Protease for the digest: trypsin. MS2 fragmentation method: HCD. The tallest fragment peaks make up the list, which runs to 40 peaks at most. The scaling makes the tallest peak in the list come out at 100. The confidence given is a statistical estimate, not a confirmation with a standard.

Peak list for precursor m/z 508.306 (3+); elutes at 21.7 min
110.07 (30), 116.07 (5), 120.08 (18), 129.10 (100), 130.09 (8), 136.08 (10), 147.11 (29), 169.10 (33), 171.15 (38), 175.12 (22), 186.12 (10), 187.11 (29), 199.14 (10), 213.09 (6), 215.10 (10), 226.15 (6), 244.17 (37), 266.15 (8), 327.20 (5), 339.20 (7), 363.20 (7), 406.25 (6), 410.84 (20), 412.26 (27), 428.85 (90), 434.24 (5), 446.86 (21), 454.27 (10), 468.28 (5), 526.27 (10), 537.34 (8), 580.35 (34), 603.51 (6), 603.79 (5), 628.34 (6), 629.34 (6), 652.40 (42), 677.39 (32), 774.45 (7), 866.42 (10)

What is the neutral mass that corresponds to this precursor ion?
The m/z less the proton mass (1.00728), all multiplied by 3, is 1521.896 Da.

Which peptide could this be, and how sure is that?
  VVIKDPPPPPAPAPK - 0.99

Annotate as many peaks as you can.
y1+ = 147.11, y2+ = 244.17, y4+ = 412.26, y6+ = 580.35, y7+ = 677.39, y7++ = 339.20, y8+ = 774.45, b2+ = 199.14, b6+ = 652.40, y1-H2O+ = 129.10, y1-NH3+ = 130.09, y2-H2O+ = 226.15, b5-H2O+ = 537.34, a2+ = 171.15, internal PPA = 266.15, internal PPPA = 363.20, internal PPAPA = 434.24, internal IKDP = 454.27

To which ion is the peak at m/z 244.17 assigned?
Ion y2+ is the peak at m/z 244.17: the last 2 residues (PK), charge 1+.

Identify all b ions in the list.
b2 and b6.

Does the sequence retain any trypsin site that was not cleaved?
1 (after K4).

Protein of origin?
Anthrax toxin receptor 2 (ANTXR2, P58335), residues 347 to 361.